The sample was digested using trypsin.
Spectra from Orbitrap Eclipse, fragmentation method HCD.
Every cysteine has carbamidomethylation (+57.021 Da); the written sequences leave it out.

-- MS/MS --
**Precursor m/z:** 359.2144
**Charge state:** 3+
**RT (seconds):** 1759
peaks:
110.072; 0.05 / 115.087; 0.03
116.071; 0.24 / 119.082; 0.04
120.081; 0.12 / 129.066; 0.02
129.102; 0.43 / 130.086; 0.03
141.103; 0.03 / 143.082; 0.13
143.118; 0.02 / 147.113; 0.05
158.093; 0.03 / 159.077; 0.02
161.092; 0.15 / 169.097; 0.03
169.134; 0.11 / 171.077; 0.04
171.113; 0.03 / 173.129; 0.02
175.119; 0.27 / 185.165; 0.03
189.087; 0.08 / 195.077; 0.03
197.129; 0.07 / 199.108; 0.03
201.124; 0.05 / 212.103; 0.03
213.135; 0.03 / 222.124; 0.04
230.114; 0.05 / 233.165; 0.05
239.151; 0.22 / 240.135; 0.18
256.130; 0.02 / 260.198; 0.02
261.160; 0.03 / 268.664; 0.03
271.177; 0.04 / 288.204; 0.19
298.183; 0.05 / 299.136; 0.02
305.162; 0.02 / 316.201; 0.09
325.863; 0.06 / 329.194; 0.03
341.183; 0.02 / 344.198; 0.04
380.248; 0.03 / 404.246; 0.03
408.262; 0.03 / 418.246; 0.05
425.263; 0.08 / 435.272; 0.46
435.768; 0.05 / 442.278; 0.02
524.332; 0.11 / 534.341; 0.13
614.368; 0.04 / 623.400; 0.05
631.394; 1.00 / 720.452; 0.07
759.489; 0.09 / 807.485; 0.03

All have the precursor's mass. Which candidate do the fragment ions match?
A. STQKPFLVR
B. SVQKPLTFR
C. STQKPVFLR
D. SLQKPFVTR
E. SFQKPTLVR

Option: C; peptide: STQKPVFLR. Matches (b and y ions) = 7 for A, 2 for B, 9 for C, 2 for D and 1 for E.

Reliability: 99%
Peak assignments: y5+ at 631.394, y3+ at 435.272, y1+ at 175.119, y2+ at 288.204, a2+ at 161.092, y4+ at 534.341, F immonium at 120.081, internal PV-CO at 169.134, y6+ at 759.489, y5++ at 316.201, b2+ at 189.087, internal PV at 197.129, y3-NH3+ at 418.246, internal TQ at 230.114, y7-NH3++ at 435.768, internal FL-CO at 233.165, internal PVF at 344.198, y2-NH3+ at 271.177, y5-NH3+ at 614.368, b2-H2O+ at 171.077, y1-NH3+ at 158.093, y6++ at 380.248, internal FL at 261.160, internal TQ-H2O at 212.103, b3-H2O+ at 299.136
Likely co-fragmented peptide: TPASPVVHIR [z=3] - b2+ at 199.108, y3+ at 425.263, y4+ at 524.332, y5+ at 623.400, y6+ at 720.452, y7+ at 807.485